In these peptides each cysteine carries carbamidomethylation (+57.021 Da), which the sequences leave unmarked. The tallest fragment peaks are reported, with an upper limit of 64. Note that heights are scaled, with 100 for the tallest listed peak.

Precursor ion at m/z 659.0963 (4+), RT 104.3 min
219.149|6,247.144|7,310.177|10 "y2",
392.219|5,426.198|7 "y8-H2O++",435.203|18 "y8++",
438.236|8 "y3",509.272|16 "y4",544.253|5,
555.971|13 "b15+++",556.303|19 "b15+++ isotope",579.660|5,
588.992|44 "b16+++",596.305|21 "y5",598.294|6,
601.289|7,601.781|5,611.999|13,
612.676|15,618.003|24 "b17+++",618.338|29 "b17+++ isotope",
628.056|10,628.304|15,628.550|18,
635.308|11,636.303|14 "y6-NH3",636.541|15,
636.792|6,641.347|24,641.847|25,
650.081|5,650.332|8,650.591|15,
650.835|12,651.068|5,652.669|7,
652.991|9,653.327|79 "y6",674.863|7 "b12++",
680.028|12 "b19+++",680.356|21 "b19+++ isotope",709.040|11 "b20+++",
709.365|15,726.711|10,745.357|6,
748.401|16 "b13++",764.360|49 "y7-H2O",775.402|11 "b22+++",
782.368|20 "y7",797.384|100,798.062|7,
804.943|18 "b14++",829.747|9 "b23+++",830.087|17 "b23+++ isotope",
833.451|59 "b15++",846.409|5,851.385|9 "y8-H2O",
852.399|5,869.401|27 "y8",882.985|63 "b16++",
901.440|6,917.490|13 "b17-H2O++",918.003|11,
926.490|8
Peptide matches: {"LVNHVSSMRPNIFLGVSEGSAQYK": "99%"}
Calculated monoisotopic mass: 2632.3432 Da | Share of listed intensity explained: 61% | Bonds covered: 12 of 23 | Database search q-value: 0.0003 | Species: Mus musculus | Observed mass: 2632.356 Da

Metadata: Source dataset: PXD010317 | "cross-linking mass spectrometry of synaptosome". Sample organism: Mus musculus. Recorded for this sample: run type: fraction series; strain: C57BL/6; material: cerebellum; extract: synaptosome fraction; treatment: DSSO cross-linking; fraction: SCX fraction 19. enzyme=trypsin. Fragmentation was carried out by CID, with LTQ Orbitrap Elite as the instrument.